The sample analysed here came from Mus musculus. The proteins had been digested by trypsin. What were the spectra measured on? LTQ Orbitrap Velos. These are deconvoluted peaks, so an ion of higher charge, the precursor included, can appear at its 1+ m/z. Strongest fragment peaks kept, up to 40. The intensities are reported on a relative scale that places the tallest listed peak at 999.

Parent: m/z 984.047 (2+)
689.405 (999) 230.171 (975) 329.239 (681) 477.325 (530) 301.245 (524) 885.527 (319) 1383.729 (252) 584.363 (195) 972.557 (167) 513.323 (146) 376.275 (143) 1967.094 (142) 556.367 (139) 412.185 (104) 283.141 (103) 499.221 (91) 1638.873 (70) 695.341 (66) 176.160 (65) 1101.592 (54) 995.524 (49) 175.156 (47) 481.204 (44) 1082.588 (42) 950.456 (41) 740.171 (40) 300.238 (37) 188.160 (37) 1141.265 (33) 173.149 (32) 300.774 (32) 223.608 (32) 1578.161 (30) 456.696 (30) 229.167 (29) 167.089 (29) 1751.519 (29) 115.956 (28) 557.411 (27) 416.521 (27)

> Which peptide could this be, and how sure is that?
[TMT6plex]-VPSAPGQESPVPDTK[TMT6plex] (high)

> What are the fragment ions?
689.41 -> y4 | 230.17 -> tag ion | 329.24 -> b1 | 477.33 -> y2 | 301.25 -> a1 | 885.53 -> y6 | 1383.73 -> y11 | 584.36 -> b4 | 972.56 -> y7 | 513.32 -> b3 | 376.28 -> y1 | 1967.09 -> precursor | 556.37 -> a4 | 412.19 -> int PGQE | 283.14 -> int PGQ | 1638.87 -> y14 | 1101.59 -> y8 | 995.52 -> b8 | 1082.59 -> b9

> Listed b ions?
b1, b3, b4, b8 and b9.

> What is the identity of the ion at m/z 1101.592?
m/z 1101.592, ion y8, the last 8 residues (ESPVPDTK), charge 1+.

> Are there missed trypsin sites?
There are none.

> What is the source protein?
Microtubule-associated protein 1A (Map1a, Q9QYR6), residues 1781 to 1795.